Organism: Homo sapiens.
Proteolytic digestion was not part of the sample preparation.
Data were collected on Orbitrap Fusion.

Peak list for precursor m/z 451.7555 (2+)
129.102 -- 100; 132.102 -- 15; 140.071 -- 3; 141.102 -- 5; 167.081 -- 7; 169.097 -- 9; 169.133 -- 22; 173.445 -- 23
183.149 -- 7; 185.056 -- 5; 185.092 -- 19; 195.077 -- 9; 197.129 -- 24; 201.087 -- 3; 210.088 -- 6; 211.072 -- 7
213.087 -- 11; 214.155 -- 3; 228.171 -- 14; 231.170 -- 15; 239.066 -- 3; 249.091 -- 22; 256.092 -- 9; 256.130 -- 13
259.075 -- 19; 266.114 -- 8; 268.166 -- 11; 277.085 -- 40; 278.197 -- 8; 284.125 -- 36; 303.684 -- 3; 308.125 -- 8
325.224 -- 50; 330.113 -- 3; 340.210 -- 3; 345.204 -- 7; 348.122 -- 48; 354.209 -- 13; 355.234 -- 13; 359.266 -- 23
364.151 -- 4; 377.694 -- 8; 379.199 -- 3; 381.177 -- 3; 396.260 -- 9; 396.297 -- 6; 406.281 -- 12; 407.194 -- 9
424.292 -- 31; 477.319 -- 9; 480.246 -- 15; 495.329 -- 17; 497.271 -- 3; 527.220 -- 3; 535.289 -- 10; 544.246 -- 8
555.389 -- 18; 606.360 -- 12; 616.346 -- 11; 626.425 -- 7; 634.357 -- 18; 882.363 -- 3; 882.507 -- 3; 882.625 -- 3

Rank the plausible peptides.
M[+15.9949]EAPVKVI
Confidence in the match: high, 99%
Other candidates: none close

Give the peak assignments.
y1 132.102 | b2-CH4SO 213.087 | y2 231.170 | a2 249.091 | b2-H2O 259.075 | internal-APV 268.166 | b2 277.085 | y5++ 278.197 | b3-CH4SO 284.125 | internal-PVK 325.224 | b3-H2O 330.113 | b3 348.122 | y3 359.266 | b7-NH3++ 377.694 | b4-CH4SO 381.177 | internal-APVK 396.260 | internal-PVKV 424.292 | b5-CH4SO 480.246 | b5 544.246 | y5 555.389 | y6 626.425

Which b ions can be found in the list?
b2, b3 and b5.

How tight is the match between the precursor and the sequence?
The deviation from the calculated m/z of 451.7544 is +2.4 ppm.

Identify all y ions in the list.
y1, y2, y3, y5 and y6.